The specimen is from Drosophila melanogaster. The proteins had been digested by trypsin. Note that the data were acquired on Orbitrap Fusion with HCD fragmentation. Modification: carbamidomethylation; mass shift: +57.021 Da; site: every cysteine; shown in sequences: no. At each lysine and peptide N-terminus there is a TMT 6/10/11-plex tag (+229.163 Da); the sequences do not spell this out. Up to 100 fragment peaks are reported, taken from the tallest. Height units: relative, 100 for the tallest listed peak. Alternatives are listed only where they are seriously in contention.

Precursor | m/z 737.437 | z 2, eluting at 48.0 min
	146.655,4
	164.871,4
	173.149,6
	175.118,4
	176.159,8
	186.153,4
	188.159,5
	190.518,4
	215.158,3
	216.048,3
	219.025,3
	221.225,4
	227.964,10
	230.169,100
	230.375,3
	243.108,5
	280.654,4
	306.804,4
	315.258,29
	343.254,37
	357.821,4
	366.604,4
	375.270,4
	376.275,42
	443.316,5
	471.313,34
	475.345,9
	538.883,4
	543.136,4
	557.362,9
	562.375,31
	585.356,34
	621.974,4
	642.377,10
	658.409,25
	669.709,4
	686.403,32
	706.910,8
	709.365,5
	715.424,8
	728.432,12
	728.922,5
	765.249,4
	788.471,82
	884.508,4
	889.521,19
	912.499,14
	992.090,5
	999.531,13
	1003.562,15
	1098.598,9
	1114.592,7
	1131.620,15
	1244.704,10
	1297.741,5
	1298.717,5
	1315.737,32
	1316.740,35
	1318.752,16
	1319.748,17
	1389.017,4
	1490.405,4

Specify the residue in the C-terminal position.
Lysine [K].

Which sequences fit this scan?
LQNTPESVK
Reliability: 99%

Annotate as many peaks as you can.
230.169 whole tag; 788.471 y5; 376.275 y1; 343.254 b1; 471.313 b2; 585.356 b3; 686.403 b4; 562.375 y3; 315.258 a1; 658.409 a4; 889.521 y6; 1003.562 y7; 1131.620 y8; 912.499 b6; 999.531 b7; 728.432 prec-H2O++; 1098.598 b8; 557.362 a3; 475.345 y2; 1114.592 y8-NH3; 443.316 a2; 728.922 prec-NH3++; 243.108 int QN; 884.508 a6

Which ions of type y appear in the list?
y1, y2, y3, y5, y6, y7 and y8.

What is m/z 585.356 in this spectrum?
It is b3 at m/z 585.356: the first 3 residues (LQN), charge 1+.

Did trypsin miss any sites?
Missed cleavages: none.

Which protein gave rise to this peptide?
Protein piwi (piwi, Q9VKM1), residues 409 to 417.